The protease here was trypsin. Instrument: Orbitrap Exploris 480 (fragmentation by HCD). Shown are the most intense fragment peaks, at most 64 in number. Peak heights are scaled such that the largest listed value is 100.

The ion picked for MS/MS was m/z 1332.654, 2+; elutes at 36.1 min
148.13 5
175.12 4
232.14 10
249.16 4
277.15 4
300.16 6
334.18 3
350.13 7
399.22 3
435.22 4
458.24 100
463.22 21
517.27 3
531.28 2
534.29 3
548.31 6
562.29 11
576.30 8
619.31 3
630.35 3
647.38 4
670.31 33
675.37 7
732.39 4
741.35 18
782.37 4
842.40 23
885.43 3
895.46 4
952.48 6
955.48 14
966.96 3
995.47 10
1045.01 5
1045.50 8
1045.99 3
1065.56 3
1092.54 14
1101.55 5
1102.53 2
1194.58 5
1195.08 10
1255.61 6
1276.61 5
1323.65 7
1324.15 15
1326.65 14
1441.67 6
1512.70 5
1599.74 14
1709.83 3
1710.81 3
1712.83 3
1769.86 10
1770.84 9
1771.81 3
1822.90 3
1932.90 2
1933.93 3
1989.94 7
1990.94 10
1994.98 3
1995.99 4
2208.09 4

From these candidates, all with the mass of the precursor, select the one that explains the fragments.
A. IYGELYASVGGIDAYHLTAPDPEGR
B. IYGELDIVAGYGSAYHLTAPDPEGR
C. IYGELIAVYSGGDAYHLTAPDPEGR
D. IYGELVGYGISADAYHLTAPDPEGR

Answer: D
How many b and y ions does each candidate match? 21 for A, 20 for B, 21 for C and 34 for D.

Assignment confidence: confident
Ions assigned: 175.12 = y1, 232.14 = y2, 249.16 = a2, 277.15 = b2, 300.16 = internal GEL, 334.18 = b3, 350.13 = internal YGE, 399.22 = internal GELV, 435.22 = a4, 458.24 = y4, 463.22 = b4, 548.31 = a5, 576.30 = b5, 647.38 = a6, 670.31 = y6, 675.37 = b6, 732.39 = b7, 741.35 = y7, 842.40 = y8, 885.43 = y17 2+, 895.46 = b8, 952.48 = b9, 955.48 = y9, 966.96 = y18 2+, 995.47 = y19 2+, 1045.01 = y20 2+, 1045.50 = y20 2+ isotope, 1065.56 = b10, 1092.54 = y10, 1101.55 = y21 2+, 1194.58 = y23 2+, 1195.08 = y23 2+ isotope, 1255.61 = y11, 1323.65 = precursor-H2O 2+, 1324.15 = precursor-H2O 2+ isotope, 1326.65 = y12, 1441.67 = y13, 1512.70 = y14, 1599.74 = y15, 1712.83 = y16, 1769.86 = y17, 1822.90 = b17, 1932.90 = y18, 1989.94 = y19, 1990.94 = y19 isotope, 1994.98 = b19, 1995.99 = b19 isotope